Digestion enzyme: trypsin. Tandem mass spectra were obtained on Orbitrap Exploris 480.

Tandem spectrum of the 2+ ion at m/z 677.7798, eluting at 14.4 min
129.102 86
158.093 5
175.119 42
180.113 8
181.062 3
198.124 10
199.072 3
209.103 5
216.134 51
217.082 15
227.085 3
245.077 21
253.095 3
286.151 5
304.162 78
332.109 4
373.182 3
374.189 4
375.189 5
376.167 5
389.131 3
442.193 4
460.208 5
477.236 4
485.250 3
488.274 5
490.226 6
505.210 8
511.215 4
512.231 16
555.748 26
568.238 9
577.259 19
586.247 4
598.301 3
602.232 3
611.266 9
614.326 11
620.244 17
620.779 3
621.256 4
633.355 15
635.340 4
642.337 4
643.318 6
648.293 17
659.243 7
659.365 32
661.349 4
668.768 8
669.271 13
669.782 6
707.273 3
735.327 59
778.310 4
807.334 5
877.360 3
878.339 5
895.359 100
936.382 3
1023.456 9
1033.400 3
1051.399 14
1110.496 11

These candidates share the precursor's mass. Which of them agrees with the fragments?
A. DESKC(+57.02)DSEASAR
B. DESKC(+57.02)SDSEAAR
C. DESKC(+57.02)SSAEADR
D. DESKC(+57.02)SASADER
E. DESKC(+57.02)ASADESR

Answer: D
Matched ions (b and y): 11 for A, 13 for B, 14 for C, 18 for D and 13 for E.

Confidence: firm, 99%
Ion assignments:
* 158.093 = y1-NH3
* 175.119 = y1
* 198.124 = internal SK-H2O
* 216.134 = internal SK
* 217.082 = a2
* 245.077 = b2
* 286.151 = y2-H2O
* 304.162 = y2
* 332.109 = b3
* 376.167 = internal SKC(+57.02)
* 442.193 = b4-H2O
* 460.208 = b4
* 490.226 = y4
* 505.210 = internal ESKC(+57.02)
* 512.231 = y9²⁺
* 555.748 = y10²⁺
* 577.259 = y5
* 602.232 = b5-H2O
* 611.266 = y11-H2O²⁺
* 648.293 = y6
* 668.768 = parent-H2O²⁺
* 669.271 = parent-NH3²⁺
* 707.273 = b6
* 735.327 = y7
* 778.310 = b7
* 878.339 = y8-NH3
* 895.359 = y8
* 936.382 = b9
* 1023.456 = y9
* 1033.400 = b10-H2O
* 1051.399 = b10
* 1110.496 = y10